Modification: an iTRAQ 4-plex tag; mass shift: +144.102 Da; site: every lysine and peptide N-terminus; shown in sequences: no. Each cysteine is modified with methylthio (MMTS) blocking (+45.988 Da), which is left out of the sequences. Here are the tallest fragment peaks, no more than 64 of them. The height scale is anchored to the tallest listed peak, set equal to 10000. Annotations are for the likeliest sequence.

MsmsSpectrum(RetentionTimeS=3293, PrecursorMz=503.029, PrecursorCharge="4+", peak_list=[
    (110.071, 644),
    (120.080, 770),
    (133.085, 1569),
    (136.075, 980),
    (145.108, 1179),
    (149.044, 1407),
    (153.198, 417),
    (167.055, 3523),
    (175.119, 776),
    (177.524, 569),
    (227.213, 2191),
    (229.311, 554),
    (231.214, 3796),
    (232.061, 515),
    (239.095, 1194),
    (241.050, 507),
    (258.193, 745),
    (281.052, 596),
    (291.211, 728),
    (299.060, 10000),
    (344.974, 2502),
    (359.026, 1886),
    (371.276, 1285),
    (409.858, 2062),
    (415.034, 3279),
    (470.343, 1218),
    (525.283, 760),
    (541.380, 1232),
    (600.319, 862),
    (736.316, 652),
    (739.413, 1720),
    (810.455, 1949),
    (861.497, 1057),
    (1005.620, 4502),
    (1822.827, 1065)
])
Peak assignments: y1 +R 175.119, y4 +HNV 525.283, y6 +TI 739.413, y7 +A 810.455, b1 +L 258.193, b2 +L 371.276, b3 +V 470.343, b4 +A 541.380, immonium H 110.071, intact tag 145.108
Sequences that fit: {"LLVAPGQCNLATIHNVR": "99%"}
PTMs: only the fixed ones; Formula: C84[13C]3H149N26[15N]O23S2; Theoretical neutral mass: 2008.0832 Da; Intensity explained: 20%; Cleavages seen: 8 of 16; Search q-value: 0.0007; Order not fixed by the main ion series: P5-L10, T12-I13, H14-V16

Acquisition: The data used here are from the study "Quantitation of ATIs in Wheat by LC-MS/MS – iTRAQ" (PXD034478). Organisms in this study: Triticum aestivum and Triticum turgidum subsp. durum. Flour extracted with 50% 1-propanol/Tris/DTT (total extractable protein), acetone precipitation, trypsin digestion, iTRAQ 4-plex labelling, high-pH RP fractionation into 12 fractions, nanoLC on PepMap C18 with Q Exactive HF DDA. Sample details: material: wholemeal flour (grain); extract: total extractable protein (50% 1-propanol, Tris-HCl, DTT), tryptic peptides; itraq mix: control cultivar (114, 116) and ATI-silenced line (115, 117). The digest was prepared with trypsin. Spectra from Q Exactive HF.